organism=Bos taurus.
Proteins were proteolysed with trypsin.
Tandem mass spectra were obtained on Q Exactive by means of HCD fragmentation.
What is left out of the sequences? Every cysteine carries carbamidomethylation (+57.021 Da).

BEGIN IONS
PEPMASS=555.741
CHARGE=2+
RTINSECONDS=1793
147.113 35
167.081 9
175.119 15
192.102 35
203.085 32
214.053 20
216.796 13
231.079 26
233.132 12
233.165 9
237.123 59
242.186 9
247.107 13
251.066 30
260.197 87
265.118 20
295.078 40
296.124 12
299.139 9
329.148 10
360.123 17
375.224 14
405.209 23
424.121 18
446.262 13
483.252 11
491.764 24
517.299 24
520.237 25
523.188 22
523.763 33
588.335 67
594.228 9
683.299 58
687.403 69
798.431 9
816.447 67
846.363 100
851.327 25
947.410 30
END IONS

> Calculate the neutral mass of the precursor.
That works out to 1109.467 Da: (m/z − 1.00728) × 2.

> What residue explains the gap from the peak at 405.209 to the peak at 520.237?
The peaks are 115.028 apart, matching aspartate (D) with residue mass 115.027.

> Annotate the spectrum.
175.119 y1
237.123 a2
247.107 b2-18
265.118 b2
405.209 y3
520.237 y4
683.299 y5
846.363 y6
947.410 y7

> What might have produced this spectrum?
1) YTYYDTER | confident
Looks chimeric with: M(ox)M(ox)EVAAADIK, charge 2, m/z 555.76; its peaks: y1 147.113, y2 260.197, b2 295.078, y3 375.224, b3 424.121, y4 446.262, y5 517.299, b4 523.188, y6 588.335, b5 594.228, y7 687.403, y8 816.447, b8 851.327